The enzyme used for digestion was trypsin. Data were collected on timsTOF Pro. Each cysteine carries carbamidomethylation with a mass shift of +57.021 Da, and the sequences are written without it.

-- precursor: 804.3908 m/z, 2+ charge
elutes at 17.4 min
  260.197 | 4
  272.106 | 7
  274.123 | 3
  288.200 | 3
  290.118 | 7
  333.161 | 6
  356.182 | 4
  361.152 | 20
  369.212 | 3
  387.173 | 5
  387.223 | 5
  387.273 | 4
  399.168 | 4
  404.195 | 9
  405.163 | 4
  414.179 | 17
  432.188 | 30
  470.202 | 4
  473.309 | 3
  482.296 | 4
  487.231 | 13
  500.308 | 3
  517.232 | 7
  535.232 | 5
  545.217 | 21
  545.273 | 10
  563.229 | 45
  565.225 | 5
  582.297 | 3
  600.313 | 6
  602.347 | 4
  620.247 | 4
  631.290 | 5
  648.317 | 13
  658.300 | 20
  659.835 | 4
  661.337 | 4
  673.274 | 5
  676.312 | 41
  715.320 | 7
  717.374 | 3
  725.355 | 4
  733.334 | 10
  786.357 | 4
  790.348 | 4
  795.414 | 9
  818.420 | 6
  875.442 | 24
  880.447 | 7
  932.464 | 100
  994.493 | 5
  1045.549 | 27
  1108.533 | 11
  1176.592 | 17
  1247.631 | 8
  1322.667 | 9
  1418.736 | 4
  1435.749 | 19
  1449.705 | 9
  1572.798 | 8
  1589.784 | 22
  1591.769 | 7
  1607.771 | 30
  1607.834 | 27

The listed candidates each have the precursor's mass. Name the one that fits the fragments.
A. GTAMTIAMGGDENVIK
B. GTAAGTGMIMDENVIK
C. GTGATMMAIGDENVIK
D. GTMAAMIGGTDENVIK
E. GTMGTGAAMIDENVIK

D fits best.

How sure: 99%
Peak identities:
* 260.197 = y2
* 272.106 = b3-H2O
* 274.123 = internal-MAA
* 290.118 = b3
* 361.152 = b4
* 404.195 = a5
* 405.163 = internal-MAAM
* 414.179 = b5-H2O
* 432.188 = b5
* 473.309 = y4
* 535.232 = a6
* 545.217 = b6-H2O
* 563.229 = b6
* 602.347 = y5
* 648.317 = a7
* 658.300 = b7-H2O
* 659.835 = y13^2+
* 676.312 = b7
* 715.320 = b8-H2O
* 717.374 = y6
* 725.355 = y14^2+
* 733.334 = b8
* 790.348 = b9
* 818.420 = y7
* 875.442 = y8
* 932.464 = y9
* 1045.549 = y10
* 1176.592 = y11
* 1247.631 = y12
* 1449.705 = y14
* 1607.771 = prec
Likely also present: TALTLNNDNTYVLR, 2+, precursor 804.42. Ions: y2 288.200, b4 387.223, y3 387.273, b5 500.308, y7 880.447, y8 994.493, y9 1108.533, y11 1322.667, y12 1435.749